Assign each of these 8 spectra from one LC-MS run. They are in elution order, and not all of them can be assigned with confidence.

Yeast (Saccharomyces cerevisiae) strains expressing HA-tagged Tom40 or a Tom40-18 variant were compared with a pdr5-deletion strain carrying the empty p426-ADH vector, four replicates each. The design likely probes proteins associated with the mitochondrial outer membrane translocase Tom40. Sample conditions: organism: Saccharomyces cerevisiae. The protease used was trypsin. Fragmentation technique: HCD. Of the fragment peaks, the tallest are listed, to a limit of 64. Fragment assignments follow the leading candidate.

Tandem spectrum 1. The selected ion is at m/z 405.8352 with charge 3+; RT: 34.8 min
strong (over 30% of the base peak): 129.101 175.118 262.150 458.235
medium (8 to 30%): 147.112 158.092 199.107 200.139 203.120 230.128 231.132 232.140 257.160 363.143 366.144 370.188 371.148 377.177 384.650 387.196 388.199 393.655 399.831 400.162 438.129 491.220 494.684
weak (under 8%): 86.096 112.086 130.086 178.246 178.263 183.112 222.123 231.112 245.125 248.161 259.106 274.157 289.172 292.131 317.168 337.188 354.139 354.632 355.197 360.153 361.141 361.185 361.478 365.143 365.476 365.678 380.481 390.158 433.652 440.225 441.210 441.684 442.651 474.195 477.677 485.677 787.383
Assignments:
86.10 → imm(L/I)
112.09 → imm(R-NH3)
158.09 → y1-NH3
175.12 → y1
200.14 → a2
245.13 → y2-NH3
262.15 → y2
354.14 → b6-H2O²⁺
354.63 → b6-NH3²⁺
360.15 → y3-NH3
363.14 → b6²⁺
377.18 → y3
384.65 → y6-H2O²⁺
393.66 → y6²⁺
399.83 → prec-H2O³⁺
400.16 → prec-NH3³⁺
442.65 → y7-NH3²⁺
474.20 → y4-NH3
477.68 → b8²⁺
485.68 → y8-H2O²⁺
491.22 → y4
494.68 → y8²⁺
Best candidate: NLSDEKNDSR, carrying a calcium ion in place of two protons (+37.947 Da) at an undetermined site
Confidence in the match: 90%
Other contenders: n/a

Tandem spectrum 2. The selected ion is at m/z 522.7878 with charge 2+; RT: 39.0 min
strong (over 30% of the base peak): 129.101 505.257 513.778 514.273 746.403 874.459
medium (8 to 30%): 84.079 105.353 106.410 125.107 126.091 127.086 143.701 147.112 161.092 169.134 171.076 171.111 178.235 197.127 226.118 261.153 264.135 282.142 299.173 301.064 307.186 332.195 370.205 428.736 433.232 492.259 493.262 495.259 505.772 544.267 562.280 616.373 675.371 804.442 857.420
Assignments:
84.08 → imm(K-NH3)
129.10 → y1-H2O
147.11 → y1
171.11 → b1
261.15 → y2
282.14 → b2-NH3
299.17 → b2
332.20 → y3
370.21 → b3
428.74 → y8-H2O²⁺
433.23 → y4
513.78 → prec-H2O²⁺
514.27 → prec-NH3²⁺
544.27 → y5-H2O
562.28 → y5
675.37 → y6
746.40 → y7
857.42 → y8-NH3
874.46 → y8
Best candidate: (ac)-KQAIETANK
Confidence in the match: 85%
Other contenders: n/a

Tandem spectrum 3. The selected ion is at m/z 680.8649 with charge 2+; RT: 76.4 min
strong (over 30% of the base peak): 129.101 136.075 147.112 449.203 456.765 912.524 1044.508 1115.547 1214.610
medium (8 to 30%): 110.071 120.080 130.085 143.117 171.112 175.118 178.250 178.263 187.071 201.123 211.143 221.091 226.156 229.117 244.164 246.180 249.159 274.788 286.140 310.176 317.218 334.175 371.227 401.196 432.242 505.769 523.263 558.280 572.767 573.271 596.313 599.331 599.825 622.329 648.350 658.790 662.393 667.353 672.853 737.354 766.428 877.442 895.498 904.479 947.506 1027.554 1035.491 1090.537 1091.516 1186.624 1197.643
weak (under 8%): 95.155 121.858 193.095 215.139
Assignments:
129.10 → y1-H2O
130.09 → y1-NH3
136.08 → imm(Y)
143.12 → internal-GL-CO
147.11 → y1
171.11 → internal-GL
187.07 → internal-DA
193.10 → a2
201.12 → internal-LD-CO
221.09 → b2
229.12 → internal-LD
246.18 → y2
286.14 → internal-GLD
317.22 → y3
334.18 → b3
432.24 → y4
449.20 → b4
456.77 → y8²⁺
505.77 → y9-NH3²⁺
558.28 → b10²⁺
596.31 → internal-PNRID
599.33 → y11²⁺
667.35 → internal-PNRIDA
895.50 → y8-NH3
912.52 → y8
1027.55 → y9
1044.51 → b9
1115.55 → b10
1186.62 → a11
1197.64 → y11
1214.61 → b11
Best candidate: YGLDPNRIDAVK
Confidence in the match: 99%
Other contenders: n/a

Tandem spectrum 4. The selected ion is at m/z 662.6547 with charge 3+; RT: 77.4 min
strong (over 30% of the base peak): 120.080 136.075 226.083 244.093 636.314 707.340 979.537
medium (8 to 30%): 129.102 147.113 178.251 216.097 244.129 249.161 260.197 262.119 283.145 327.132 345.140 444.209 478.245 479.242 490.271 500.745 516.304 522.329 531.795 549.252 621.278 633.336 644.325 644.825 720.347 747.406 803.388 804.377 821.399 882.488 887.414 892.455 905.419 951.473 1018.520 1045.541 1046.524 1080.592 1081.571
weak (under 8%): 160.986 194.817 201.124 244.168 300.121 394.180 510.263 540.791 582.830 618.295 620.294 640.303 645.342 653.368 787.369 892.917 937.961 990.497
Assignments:
120.08 → imm(F)
136.08 → imm(Y)
244.13 → y2
283.15 → a2
394.18 → b3-H2O
444.21 → b8-H2O²⁺
478.25 → y4
500.75 → b9-H2O²⁺
549.25 → b4
618.30 → y6-H2O
620.29 → b5
636.31 → y6
640.30 → b11²⁺
707.34 → y7
803.39 → b15²⁺
804.38 → b7
821.40 → y8
887.41 → b8-H2O
905.42 → b8
1018.52 → b9
1081.57 → y10
Best candidate: YFTHASPTLFNAGTPHPQ
Confidence in the match: 99%
Other contenders: n/a

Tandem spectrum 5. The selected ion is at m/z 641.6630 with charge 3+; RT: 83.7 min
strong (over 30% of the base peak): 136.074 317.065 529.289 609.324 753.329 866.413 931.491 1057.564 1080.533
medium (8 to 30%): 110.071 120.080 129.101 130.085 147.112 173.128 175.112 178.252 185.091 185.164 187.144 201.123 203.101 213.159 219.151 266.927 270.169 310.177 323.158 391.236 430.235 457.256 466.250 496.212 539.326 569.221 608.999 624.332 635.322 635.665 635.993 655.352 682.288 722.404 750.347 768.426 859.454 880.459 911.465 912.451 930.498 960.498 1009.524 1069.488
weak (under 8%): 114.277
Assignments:
110.07 → imm(H)
129.10 → y1-H2O
130.09 → y1-NH3
136.07 → imm(Y)
147.11 → y1
430.24 → y7²⁺
529.29 → y9²⁺
609.00 → prec-H3PO4³⁺
609.32 → y5
635.67 → prec-H2O³⁺
635.99 → prec-NH3³⁺
655.35 → b7-H3PO4
682.29 → b6
722.40 → y6
753.33 → b7
768.43 → b8-H3PO4
859.45 → y7
866.41 → b8
960.50 → y8
1057.56 → y9
Best candidate: S(ph)RSSAIAIPTHLYGLEK
Confidence in the match: 50%
Other contenders: SRSS(ph)AIAIPTHLYGLEK - 25%; SRS(ph)SAIAIPTHLYGLEK - 20%
Same sequence; the site is what is uncertain.

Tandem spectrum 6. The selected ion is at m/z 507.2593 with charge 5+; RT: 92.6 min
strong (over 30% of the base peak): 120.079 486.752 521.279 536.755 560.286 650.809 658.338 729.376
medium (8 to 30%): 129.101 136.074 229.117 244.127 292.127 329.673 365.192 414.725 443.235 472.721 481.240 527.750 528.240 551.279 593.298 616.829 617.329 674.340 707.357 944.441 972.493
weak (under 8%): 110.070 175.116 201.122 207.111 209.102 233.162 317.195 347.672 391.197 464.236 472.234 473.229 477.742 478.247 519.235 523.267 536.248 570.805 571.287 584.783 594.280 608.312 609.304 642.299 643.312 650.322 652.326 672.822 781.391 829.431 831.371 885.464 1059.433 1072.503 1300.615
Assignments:
110.07 → imm(H)
120.08 → imm(F)
136.07 → imm(Y)
175.12 → y1
201.12 → internal-LD-CO
209.10 → internal-HA
229.12 → internal-LD
244.13 → internal-KD
292.13 → internal-YQ
317.20 → y3
329.67 → y6²⁺
365.19 → y7²⁺
391.20 → b7²⁺
414.73 → y8²⁺
443.24 → y9²⁺
472.23 → b4
472.72 → b8²⁺
477.74 → y10-H2O²⁺
486.75 → y10²⁺
521.28 → y5
527.75 → b9-H2O²⁺
528.24 → b9-NH3²⁺
536.76 → b9²⁺
551.28 → y11-H2O²⁺
560.29 → y11²⁺
584.78 → b10-NH3²⁺
593.30 → b10²⁺
608.31 → y12-NH3²⁺
609.30 → b5
616.83 → y12²⁺
617.33 → y12²⁺+i
642.30 → b11-NH3²⁺
650.81 → b11²⁺
658.34 → y6
674.34 → y13²⁺
707.36 → b12²⁺
729.38 → y7
781.39 → b7
885.46 → y9
944.44 → b8
972.49 → y10
1072.50 → b9
1300.62 → b11
Best candidate: LKDN(deam)HATYQLDLFSGVAHGFAAR
Confidence in the match: 90%
Other contenders: n/a

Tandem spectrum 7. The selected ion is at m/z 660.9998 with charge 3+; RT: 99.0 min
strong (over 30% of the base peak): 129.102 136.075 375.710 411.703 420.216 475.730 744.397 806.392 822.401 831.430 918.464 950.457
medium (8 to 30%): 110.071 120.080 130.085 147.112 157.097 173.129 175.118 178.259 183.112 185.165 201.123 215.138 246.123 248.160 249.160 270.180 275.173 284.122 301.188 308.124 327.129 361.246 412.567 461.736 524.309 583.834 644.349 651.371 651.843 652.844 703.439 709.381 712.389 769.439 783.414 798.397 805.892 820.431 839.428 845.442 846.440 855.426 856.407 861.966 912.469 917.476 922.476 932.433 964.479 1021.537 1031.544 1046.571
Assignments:
129.10 → a2
130.09 → y1-NH3
136.08 → imm(Y)
147.11 → y1
157.10 → b2
173.13 → internal-SL-CO
183.11 → internal-SL-H2O
201.12 → internal-SL
215.14 → internal-IT
248.16 → y2
270.18 → b3
308.12 → internal-SGY
361.25 → y3
524.31 → y4
744.40 → y6
822.40 → b8
831.43 → y7
856.41 → y15²⁺
918.46 → y8
932.43 → b9-H2O
950.46 → b9
1031.54 → y9
Best candidate: GVLVSLNDQISSGYYITK with an aluminium ion in place of three protons (+23.958 Da); the site is not settled
Confidence in the match: 90%
Other contenders: n/a

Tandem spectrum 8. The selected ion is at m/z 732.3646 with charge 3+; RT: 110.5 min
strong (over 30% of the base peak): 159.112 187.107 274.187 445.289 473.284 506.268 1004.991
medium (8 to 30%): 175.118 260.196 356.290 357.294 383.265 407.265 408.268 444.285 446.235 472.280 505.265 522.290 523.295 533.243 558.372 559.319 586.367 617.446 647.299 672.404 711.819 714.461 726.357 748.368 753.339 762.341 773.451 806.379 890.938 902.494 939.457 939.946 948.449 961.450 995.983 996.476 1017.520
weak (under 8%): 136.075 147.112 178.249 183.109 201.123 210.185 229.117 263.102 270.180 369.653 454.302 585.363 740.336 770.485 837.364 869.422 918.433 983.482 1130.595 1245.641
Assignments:
159.11 → a2
175.12 → y1
187.11 → b2
201.12 → internal-ID-CO
229.12 → internal-ID
274.19 → y2
446.24 → y4
559.32 → y5
672.40 → y6
726.36 → prec-H2O³⁺
773.45 → y7
837.36 → b8
890.94 → y16²⁺
902.49 → y8
948.45 → y17²⁺
995.98 → y18-H2O²⁺
996.48 → y18-NH3²⁺
1004.99 → y18²⁺
1017.52 → y9
1130.60 → y10
1245.64 → y11
Best candidate: SVIDGLDVLDLDETILGDVR plus a calcium ion in place of two protons (+37.947 Da), site not determined
Confidence in the match: 90%
Other contenders: n/a